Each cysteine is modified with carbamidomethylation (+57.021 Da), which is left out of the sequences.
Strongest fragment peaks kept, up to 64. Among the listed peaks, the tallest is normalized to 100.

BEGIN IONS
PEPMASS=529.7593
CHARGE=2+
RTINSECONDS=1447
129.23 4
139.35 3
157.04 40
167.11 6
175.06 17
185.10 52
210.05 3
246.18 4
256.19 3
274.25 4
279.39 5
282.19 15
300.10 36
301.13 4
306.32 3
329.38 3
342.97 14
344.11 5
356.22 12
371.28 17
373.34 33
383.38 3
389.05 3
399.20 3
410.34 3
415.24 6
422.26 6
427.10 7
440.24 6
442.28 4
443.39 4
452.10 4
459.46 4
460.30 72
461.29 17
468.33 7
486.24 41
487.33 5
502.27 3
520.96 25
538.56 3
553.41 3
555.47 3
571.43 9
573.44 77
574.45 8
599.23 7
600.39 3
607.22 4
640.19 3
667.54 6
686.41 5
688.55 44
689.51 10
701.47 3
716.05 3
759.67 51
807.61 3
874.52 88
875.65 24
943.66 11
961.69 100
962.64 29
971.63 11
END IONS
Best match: PSDADLSPTR - confident
Chemical formula: C43H71N13O18
Theoretical neutral mass: 1057.5040 Da
Share of listed intensity explained: 86%
Backbone bonds with an ion: 8 of 9
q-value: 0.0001
From protein: Glycine--tRNA ligase alpha subunit (glyQ, A0AAX3WA08)
Annotated peaks:
ion	m/z
a2	157.04
b2-H2O	167.11
y1	175.06
b2	185.10
b3-H2O	282.19
b3	300.10
y3-NH3	356.22
b4	371.28
y3	373.34
y4-H2O	442.28
y4-NH3	443.39
y4	460.30
y4 M+1	461.29
b5-H2O	468.33
b5	486.24
b5 M+1	487.33
prec-H2O++	520.96
y5-H2O	555.47
a6	571.43
y5	573.44
y5 M+1	574.45
b6	599.23
b6 M+1	600.39
b7	686.41
y6	688.55
y6 M+1	689.51
y7	759.67
y8	874.52
y8 M+1	875.65
y9-H2O	943.66
y9	961.69
y9 M+1	962.64

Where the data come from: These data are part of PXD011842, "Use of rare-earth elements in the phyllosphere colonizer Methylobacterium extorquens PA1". This sample is of Methylorubrum extorquens PA1 origin. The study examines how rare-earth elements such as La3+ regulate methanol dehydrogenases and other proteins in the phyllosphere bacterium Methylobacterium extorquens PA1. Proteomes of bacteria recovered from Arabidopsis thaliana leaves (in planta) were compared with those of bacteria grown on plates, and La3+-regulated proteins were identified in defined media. Sample conditions: strain: PA1; material: bacterial cells. The protease used was trypsin. For these measurements the instrument was Orbitrap Fusion and fragmentation was done by HCD. Expect fragment mass errors of up to 0.5 m/z.